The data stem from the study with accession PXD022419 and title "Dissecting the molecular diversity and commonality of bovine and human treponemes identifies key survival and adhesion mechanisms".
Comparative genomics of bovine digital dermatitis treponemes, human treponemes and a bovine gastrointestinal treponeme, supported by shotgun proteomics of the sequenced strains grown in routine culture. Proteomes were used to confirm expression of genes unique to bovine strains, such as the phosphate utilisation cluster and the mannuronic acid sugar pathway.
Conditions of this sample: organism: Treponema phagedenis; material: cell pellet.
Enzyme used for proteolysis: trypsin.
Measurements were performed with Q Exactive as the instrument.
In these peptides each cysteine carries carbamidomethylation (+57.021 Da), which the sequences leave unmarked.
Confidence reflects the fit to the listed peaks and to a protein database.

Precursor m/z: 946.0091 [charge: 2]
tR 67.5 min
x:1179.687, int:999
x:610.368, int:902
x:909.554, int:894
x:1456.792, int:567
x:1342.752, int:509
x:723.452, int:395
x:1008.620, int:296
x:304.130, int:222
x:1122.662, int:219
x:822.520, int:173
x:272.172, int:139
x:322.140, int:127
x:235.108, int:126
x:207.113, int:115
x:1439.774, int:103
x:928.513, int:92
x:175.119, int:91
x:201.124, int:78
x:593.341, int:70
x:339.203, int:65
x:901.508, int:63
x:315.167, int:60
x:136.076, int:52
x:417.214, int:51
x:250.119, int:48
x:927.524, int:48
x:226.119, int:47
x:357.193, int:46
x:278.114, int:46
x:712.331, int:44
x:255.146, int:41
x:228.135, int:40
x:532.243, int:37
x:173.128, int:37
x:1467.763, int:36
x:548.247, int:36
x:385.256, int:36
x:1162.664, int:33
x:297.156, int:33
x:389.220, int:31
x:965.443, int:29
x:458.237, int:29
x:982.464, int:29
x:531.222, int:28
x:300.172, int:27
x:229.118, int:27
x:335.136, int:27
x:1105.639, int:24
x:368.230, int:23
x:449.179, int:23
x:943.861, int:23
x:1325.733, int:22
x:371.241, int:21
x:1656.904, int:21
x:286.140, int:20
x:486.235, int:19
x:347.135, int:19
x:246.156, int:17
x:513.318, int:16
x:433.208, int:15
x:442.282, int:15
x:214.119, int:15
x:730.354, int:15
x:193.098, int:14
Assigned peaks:
y1: 175.119
y2: 272.172
y3: 385.256
y4: 513.318
y5: 610.368
y6: 723.452
y7: 822.520
y8: 909.554
y9: 1008.620
y10: 1122.662
y11: 1179.687
y12: 1342.752
y13: 1456.792
y15: 1656.904
b2: 235.108
b3: 322.140
b6: 712.331
b9: 982.464
y2-NH3: 255.146
y3-NH3: 368.230
y5-NH3: 593.341
y10-NH3: 1105.639
y11-NH3: 1162.664
y12-NH3: 1325.733
y13-NH3: 1439.774
b3-H2O: 304.130
b4-H2O: 417.214
b5-NH3: 532.243
b9-NH3: 965.443
a2: 207.113
internal-SI-CO: 173.128
internal-SI: 201.124
internal-NV: 214.119
internal-PQ: 226.119
internal-IN: 228.135
internal-NY-CO: 250.119
internal-NY: 278.114
internal-SIN-H2O: 297.156
internal-SIN: 315.167
internal-NYG: 335.136
internal-LPQ: 339.203
internal-NYGN: 449.179
Imm-Y: 136.076
Top candidate: SFSINYGNVSVLPQLPR (very high)
Modified residues: none | Molecular formula: C86H135N23O25 | Bond coverage: 15 of 16 | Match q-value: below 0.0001